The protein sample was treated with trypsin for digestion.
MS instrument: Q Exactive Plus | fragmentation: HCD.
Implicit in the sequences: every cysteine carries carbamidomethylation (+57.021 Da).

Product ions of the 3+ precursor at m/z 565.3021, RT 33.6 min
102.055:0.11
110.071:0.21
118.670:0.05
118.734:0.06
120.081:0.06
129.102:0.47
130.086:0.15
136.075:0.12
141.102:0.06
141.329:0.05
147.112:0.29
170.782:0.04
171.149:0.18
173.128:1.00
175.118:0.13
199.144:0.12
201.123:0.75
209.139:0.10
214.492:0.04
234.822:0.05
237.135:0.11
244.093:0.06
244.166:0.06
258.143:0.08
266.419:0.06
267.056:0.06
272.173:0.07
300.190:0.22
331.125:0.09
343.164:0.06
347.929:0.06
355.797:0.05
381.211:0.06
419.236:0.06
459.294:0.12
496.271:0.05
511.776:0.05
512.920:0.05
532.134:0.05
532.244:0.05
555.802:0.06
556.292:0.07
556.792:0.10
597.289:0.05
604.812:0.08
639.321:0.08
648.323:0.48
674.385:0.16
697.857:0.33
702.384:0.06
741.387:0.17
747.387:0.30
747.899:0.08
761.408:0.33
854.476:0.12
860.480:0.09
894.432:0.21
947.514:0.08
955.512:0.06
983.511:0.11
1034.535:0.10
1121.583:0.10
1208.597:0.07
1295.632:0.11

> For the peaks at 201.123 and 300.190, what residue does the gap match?
The difference is 99.067, which corresponds to valine (V), residue mass 99.068.

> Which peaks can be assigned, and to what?
y1-H2O	129.102
y1-NH3	130.086
y1	147.112
int VV-CO	171.149
a2	173.128
int VV	199.144
b2	201.123
b3	300.190
y8^2	381.211
y4	459.294
y13^2	604.812
y14-H2O^2	639.321
y14^2	648.323
y7	674.385
y15^2	697.857
b8	747.387
y8	761.408
y9	860.480
y10	947.514
y11	1034.535
y12	1121.583
y13	1208.597
y14	1295.632

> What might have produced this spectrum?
{"SLVVSSSSSVSGGTPSKK": "99%"}